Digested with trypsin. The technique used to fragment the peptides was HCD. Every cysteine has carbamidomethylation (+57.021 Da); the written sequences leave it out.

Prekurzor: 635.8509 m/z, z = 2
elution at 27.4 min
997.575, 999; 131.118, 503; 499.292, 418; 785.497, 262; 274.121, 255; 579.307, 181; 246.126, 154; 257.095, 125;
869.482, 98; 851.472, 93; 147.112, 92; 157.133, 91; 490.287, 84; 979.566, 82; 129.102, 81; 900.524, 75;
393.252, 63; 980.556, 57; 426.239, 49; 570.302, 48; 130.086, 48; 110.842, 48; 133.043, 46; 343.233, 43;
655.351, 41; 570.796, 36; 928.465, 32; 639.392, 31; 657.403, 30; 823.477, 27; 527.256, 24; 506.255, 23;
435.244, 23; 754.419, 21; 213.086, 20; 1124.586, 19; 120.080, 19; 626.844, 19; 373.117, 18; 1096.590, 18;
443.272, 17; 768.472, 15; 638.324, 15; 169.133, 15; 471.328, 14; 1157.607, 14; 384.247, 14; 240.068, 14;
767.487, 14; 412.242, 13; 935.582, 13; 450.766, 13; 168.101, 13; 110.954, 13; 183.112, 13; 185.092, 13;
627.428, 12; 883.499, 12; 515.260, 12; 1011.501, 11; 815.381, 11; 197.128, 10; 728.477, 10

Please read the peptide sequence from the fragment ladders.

The precursor at m/z 635.8509 with charge 2+ has a neutral mass of 1269.687 Da.

y ladder, starting at 19.018 for water plus a proton, read from the C-terminus:
y1 147.112: +128.094 = K
y3 343.233: +196.121 = tentatively P + V, order unknown
y4 471.328: +128.095 = K
y5 627.428: +156.100 = R
y6 728.477: +101.049 = T
y7 785.497: +57.020 = G
y8 900.524: +115.027 = D
y9 997.575: +97.051 = P
y10 1157.607: +160.032 = C(+57.02)
Mass difference, last y ion to MH+: 113.09 = L/I

b ladder (N-terminus first), start = proton (1.007):
b2 274.121: +273.114 = tentatively C(+57.02) + L/I, or S + W, order unknown
b? 928.465: +654.344 = a gap of unknown composition
b? 1124.586: +196.121 = tentatively P + V, order unknown
Last b -> MH+ - H2O (whole peptide): 128.10 = K

That gives LCPDGTRK[196.121]K; these steps do not settle the rest. Read L as L or I.

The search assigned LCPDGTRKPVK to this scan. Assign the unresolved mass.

Gap 196.121 -> PV (196.121)
Total: 1269.686 Da calculated, 1269.687 Da from the precursor.

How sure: firm, 99%
Assigned peaks: 129.102 -> y1-H2O, 130.086 -> y1-NH3, 133.043 -> C(cam) immonium, 147.112 -> y1, 169.133 -> int(PV-CO), 185.092 -> int(PD-CO), 197.128 -> int(PV), 213.086 -> int(PD), 246.126 -> a2, 274.121 -> b2, 343.233 -> y3, 373.117 -> int(CPD), 384.247 -> y7-H2O^2+, 393.252 -> y7^2+, 443.272 -> int(GTRK), 450.766 -> y8^2+, 471.328 -> y4, 490.287 -> y9-H2O^2+, 499.292 -> y9^2+, 527.256 -> int(PDGTR), 570.302 -> y10-H2O^2+, 570.796 -> y10-NH3^2+, 579.307 -> y10^2+, 626.844 -> p-H2O^2+, 627.428 -> y5, 655.351 -> int(PDGTRK), 728.477 -> y6, 767.487 -> y7-H2O, 768.472 -> y7-NH3, 785.497 -> y7, 883.499 -> y8-NH3, 900.524 -> y8, 928.465 -> b8, 979.566 -> y9-H2O, 980.556 -> y9-NH3, 997.575 -> y9, 1096.590 -> a10, 1124.586 -> b10, 1157.607 -> y10